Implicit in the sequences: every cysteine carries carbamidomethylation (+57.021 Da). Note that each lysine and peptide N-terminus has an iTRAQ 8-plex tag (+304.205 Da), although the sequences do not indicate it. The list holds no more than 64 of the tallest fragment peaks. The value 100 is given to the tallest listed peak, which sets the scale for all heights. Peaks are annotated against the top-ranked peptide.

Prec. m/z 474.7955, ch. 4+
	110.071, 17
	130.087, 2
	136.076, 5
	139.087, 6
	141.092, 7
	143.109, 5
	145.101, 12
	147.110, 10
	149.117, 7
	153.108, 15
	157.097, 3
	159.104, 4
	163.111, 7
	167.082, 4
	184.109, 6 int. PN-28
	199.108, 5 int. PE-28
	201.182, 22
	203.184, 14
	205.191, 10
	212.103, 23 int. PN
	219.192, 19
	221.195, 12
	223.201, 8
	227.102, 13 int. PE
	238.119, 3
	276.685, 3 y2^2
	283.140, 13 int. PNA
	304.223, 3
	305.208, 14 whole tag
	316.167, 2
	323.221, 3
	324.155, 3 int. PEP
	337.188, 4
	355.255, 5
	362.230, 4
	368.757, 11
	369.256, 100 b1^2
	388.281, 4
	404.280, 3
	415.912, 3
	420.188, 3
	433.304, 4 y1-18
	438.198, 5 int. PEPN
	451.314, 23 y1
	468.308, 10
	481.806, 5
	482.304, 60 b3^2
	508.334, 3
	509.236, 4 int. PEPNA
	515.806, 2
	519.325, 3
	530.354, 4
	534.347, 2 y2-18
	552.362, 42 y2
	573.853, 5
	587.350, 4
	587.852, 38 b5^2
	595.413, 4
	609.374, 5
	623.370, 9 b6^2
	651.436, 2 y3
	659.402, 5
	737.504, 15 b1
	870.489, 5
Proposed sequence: KPEPNAVTK (firm, 99%)
Modifications: only the fixed ones; Calculated mass: 1895.1608 Da; Precursor error: -4.2 ppm; Intensity explained: 57%; Bond coverage: 6 of 8; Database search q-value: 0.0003; Precursor neutral mass: 1895.153 Da; Stretches of unproven order: P2-E3, P4-N5

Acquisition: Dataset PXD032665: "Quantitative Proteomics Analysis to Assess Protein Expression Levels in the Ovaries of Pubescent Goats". The sample originates from Capra hircus. Sample conditions: strain: Anhui white goat; material: ovary; itraq mix: prepubertal and pubertal ovaries. Enzyme used for proteolysis: trypsin. The data come from Q Exactive HF.